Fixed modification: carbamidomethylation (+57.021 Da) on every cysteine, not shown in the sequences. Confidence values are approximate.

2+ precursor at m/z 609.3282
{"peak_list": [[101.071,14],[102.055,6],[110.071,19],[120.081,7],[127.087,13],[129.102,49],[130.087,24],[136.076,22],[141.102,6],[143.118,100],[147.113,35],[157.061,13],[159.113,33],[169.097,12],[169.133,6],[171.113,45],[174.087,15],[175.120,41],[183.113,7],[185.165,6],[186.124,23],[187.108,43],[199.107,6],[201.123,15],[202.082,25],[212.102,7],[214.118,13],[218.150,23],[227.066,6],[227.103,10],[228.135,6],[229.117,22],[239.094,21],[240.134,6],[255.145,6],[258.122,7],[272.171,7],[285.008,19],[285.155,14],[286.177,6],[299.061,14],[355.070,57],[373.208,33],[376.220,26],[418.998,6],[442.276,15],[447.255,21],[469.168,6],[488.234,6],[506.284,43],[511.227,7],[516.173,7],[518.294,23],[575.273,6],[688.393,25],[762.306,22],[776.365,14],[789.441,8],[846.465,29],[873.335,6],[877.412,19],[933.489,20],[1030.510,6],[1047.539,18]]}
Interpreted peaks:
129.102 y1-H2O
130.087 y1-NH3
143.118 a2
147.113 y1
171.113 b2
201.123 y2-NH3
218.150 y2
285.155 b3
376.220 y4
447.255 y5
518.294 y6
688.393 y8
789.441 y9
846.465 y10
933.489 y11
1030.510 y12-NH3
1047.539 y12
ID: AVNSGTGLAASAAK (99%)
Modified residues: none
Theoretical neutral mass: 1216.6412 Da
Mass error: +0.6 ppm
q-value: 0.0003
Protein: NAD(P)-binding domain-containing protein (PTTT1_LOCUS37925, A0A8J9X9U8)
Location: 161-174
Precursor neutral mass: 1216.642 Da
Order not fixed by the main ion series: A1-V2, G7-L8, S11-A12

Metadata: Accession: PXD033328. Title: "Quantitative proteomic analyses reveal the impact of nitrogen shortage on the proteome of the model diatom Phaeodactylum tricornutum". Organism of origin: Phaeodactylum tricornutum. Experimental condition: strain: Pt1 CCMP2561; material: cells; time: 7 days. Protease for the digest: trypsin. Measured on Q Exactive HF (HCD).